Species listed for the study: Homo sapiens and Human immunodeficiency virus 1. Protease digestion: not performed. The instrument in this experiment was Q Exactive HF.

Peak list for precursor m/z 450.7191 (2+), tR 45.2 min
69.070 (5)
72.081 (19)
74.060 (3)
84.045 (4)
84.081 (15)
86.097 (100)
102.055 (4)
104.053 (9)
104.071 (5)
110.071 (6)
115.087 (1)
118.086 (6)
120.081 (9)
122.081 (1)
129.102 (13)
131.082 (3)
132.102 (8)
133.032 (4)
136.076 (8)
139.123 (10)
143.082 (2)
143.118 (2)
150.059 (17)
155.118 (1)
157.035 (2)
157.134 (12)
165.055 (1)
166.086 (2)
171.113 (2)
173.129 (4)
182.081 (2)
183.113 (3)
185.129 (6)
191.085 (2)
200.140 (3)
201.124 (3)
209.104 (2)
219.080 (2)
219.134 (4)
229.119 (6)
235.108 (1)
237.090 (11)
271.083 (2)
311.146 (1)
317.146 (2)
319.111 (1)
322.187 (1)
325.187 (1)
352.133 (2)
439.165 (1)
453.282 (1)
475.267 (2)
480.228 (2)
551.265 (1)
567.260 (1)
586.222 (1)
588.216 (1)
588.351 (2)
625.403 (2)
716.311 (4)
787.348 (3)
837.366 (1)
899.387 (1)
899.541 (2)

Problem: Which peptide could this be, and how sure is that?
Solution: IAKYGMSM, confident, 99%

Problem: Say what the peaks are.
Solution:
150.059,y1
237.090,y2
588.216,y5
716.311,y6
787.348,y7
185.129,b2
219.080,y2-H2O
157.134,a2
200.140,AK internal
352.133,YGM internal
439.165,YGMS internal
480.228,KYGM internal
84.081,imm K-NH3
86.097,imm L/I
104.053,imm M
136.076,imm Y

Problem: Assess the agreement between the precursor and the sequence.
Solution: m/z (calc) = 450.7195; error = -0.9 ppm.